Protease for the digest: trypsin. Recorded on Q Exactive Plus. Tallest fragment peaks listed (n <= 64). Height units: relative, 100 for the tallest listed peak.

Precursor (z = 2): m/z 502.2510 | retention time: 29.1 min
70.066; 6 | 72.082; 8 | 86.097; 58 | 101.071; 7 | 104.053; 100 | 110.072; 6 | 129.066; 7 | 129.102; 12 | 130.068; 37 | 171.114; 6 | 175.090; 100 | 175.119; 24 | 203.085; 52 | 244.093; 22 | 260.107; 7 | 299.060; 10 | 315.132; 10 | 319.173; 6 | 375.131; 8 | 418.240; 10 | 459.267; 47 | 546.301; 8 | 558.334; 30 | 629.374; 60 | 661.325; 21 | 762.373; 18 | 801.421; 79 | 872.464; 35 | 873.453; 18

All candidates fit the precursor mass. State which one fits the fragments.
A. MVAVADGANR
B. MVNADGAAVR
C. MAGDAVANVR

Option: C; peptide: MAGDAVANVR. Count the b and y ions that match: 2 for A, 2 for B and 9 for C.

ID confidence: 99%
Assigned peaks:
ion	m/z
Imm-V	72.08
Imm-M	104.05
int(AV)	171.11
a2	175.09
y1	175.12
b2	203.09
int(AGD)	244.09
b3	260.11
int(AGDA)	315.13
b4	375.13
y4	459.27
y5	558.33
y6	629.37
y8	801.42
y9	872.46
Likely co-fragmented peptide: AGLTDQVSGR (2+), giving b2 129.07, y3 319.17, y4 418.24, y5 546.30, y6 661.33, y7 762.37